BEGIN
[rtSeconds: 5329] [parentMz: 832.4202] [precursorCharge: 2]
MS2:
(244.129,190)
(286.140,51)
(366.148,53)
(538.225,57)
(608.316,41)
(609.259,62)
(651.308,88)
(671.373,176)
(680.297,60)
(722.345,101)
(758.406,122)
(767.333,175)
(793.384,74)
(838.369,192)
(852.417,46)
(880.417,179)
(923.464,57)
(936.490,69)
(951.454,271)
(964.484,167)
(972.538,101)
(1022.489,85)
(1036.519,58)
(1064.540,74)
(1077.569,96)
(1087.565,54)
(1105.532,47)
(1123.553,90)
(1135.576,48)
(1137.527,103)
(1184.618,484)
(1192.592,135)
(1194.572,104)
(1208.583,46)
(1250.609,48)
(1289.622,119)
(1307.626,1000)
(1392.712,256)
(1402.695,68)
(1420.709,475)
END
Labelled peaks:
244.129	y3
1194.572	y13
286.140	b3
964.484	b11
1077.569	b12
1192.592	b13
1307.626	b14
1420.709	b15
1105.532	y12-18
1289.622	b14-18
1402.695	b15-18
936.490	a11
1392.712	a15
Leading candidate: VADALASAAGHLDDLPGA
Confidence in the match: 99%
PTMs: none
Formula: C71H114N20O26
Backbone bonds with an ion: 7 of 17
From protein: Hemoglobin subunit alpha (Hba, P01942)
Protein's organism: Mus musculus
Precursor neutral mass: 1662.826 Da
Residues whose order the peaks leave open: V1-D3, A4-L5, A6-H11, P16-A18

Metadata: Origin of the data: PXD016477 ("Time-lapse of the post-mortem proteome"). The sample derives from Mus musculus. Proteolytic enzyme: trypsin. Run on Q Exactive.